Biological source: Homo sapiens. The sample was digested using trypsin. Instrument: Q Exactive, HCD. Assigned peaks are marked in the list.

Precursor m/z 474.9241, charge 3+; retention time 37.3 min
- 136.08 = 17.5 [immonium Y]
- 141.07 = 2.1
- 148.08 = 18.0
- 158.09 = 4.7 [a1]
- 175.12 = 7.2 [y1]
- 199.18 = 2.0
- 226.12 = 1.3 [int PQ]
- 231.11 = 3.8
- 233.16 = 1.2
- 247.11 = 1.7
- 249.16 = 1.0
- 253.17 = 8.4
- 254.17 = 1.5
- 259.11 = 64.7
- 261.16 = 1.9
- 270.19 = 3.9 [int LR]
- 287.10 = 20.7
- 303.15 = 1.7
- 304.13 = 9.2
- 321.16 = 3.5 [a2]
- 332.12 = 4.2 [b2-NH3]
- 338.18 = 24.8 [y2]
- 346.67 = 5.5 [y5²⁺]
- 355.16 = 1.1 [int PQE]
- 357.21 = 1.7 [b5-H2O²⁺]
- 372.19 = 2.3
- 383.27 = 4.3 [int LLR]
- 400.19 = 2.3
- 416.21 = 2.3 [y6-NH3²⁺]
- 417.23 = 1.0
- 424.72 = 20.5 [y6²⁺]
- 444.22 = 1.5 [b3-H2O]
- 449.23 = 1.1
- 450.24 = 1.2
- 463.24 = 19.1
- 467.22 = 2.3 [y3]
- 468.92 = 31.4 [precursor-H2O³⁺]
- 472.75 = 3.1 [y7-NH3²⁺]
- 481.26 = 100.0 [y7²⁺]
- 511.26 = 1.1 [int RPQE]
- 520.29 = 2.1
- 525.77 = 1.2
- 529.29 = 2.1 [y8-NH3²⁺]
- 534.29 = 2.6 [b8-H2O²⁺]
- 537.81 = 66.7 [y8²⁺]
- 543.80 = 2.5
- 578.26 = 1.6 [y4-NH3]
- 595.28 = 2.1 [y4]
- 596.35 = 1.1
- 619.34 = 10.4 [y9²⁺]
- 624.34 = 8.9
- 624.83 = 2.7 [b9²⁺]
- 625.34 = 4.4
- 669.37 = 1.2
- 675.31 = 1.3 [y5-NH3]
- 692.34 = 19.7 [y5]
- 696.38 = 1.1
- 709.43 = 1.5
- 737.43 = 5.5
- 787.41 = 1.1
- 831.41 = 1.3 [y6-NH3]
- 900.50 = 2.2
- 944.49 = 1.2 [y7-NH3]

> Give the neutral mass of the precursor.
It comes to 1421.750 Da, via (m/z − 1.00728) × 3.

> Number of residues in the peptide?
It contains 10 residues.

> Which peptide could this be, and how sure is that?
(cam)-QYLLRPQEYR (confidence 85%)

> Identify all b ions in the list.
b9.

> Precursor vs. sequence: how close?
By calculation the m/z is 474.9211, which means an error of +6.3 ppm.

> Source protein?
Gamma-crystallin C (CRYGC, P07315), residues 143 to 152.